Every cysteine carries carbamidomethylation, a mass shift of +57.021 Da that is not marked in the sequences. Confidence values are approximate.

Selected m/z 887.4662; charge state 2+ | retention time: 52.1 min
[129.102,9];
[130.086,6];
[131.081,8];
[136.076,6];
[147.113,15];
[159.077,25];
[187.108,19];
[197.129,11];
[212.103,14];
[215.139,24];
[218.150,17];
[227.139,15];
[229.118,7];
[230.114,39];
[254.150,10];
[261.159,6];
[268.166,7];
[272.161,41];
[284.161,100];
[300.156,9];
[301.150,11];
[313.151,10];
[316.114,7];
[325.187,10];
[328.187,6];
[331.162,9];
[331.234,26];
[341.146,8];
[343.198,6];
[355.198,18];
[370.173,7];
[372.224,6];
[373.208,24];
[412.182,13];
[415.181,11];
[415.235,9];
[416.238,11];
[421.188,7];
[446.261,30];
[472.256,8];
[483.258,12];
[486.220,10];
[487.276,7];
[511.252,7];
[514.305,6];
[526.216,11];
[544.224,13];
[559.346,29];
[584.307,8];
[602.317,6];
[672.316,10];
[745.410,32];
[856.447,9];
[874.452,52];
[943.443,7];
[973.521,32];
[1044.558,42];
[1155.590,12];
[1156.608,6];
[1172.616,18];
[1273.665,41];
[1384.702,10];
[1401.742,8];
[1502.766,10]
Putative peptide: SALTQTQAVEGEIDLAK [confident]
Modifications: none
Elemental formula: C75H128N20O29
Calculated mass: 1772.9156 Da
Precursor error: +1.3 ppm
Share of listed intensity explained: 70%
Bonds covered: 14 of 16
From protein: DNA replication licensing factor MCM5 (MCM5, P33992)
Residues: 542-558
Species: Homo sapiens
Stretches of unproven order: S1-A2, G11-E12
Fragment annotation: y1-H2O+ (129.102); y1-NH3+ (130.086); a2+ (131.081); y1+ (147.113); b2+ (159.077); int LT-H2O (197.129); int TQ-H2O (212.103); int LT (215.139); y2+ (218.150); int VE (229.118); int TQ (230.114); b3-H2O+ (254.150); b3+ (272.161); int AVE (300.156); int TQA (301.150); int TQT-H2O (313.151); int EGE (316.114); int LTQ-H2O (325.187); int TQT (331.162); y3+ (331.234); int LTQ (343.198); b4-H2O+ (355.198); b4+ (373.208); int VEGE (415.181); y4+ (446.261); b5-H2O+ (483.258); y5+ (559.346); b6-H2O+ (584.307); b6+ (602.317); y7+ (745.410); y8-H2O+ (856.447); y8+ (874.452); y9+ (973.521); y10+ (1044.558); y11-NH3+ (1155.590); y11+ (1172.616); y12+ (1273.665); y13-NH3+ (1384.702); y14+ (1502.766)

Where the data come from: The sample was obtained from Homo sapiens. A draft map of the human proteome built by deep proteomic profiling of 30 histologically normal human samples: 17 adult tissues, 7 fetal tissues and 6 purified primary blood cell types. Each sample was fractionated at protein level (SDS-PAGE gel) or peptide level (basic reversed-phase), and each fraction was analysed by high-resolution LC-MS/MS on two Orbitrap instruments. Sample details: clinical group: histologically normal; time: adult; material: monocytes; extract: basic reversed-phase peptide fractionation; method: basic reversed-phase fractionation, LTQ Orbitrap Elite; fraction: 22. Ion dissociation was performed by HCD.